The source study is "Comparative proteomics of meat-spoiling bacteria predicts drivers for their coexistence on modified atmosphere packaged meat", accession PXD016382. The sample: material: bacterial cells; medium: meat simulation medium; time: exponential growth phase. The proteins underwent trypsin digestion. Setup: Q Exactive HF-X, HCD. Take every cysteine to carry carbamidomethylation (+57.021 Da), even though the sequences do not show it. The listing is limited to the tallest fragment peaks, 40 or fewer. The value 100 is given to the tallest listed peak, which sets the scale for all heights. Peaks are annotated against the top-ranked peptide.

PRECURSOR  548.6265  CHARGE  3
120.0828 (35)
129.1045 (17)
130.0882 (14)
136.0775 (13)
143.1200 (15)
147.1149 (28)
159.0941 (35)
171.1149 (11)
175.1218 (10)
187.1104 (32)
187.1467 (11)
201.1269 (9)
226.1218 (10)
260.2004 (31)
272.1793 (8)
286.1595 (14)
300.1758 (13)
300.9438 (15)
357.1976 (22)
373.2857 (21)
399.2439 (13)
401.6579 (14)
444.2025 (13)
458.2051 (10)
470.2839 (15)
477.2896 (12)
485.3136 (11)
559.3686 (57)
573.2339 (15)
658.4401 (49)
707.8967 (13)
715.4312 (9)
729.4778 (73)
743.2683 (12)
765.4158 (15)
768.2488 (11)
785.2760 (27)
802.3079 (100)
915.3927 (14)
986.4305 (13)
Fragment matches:
y1	147.1149
y2	260.2004
y3	373.2857
y3²⁺	187.1467
y4	559.3686
y5	658.4401
y6	729.4778
y12²⁺	707.8967
y13²⁺	765.4158
b7	802.3079
b7²⁺	401.6579
b8	915.3927
b8²⁺	458.2051
b9	986.4305
y1-H2O	129.1045
y1-NH3	130.0882
b7-NH3	785.2760
AV-CO internal	143.1200
AV internal	171.1149
WL-CO internal	272.1793
VW internal	286.1595
WL internal	300.1758
AVW internal	357.1976
VWL internal	399.2439
IAVW internal	470.2839
W immonium	159.0941
Peptide call: NDDRADDIAVWLLK (firm)
Modified residues: none; Calculated mass: 1642.8315 Da; Mass error: +15.9 ppm; Intensity explained: 76%; Cleavages seen: 9 of 13; Neutral mass: 1642.858 Da; Termini: one end was not made by the enzyme; Residues the ladder does not order: D3-D7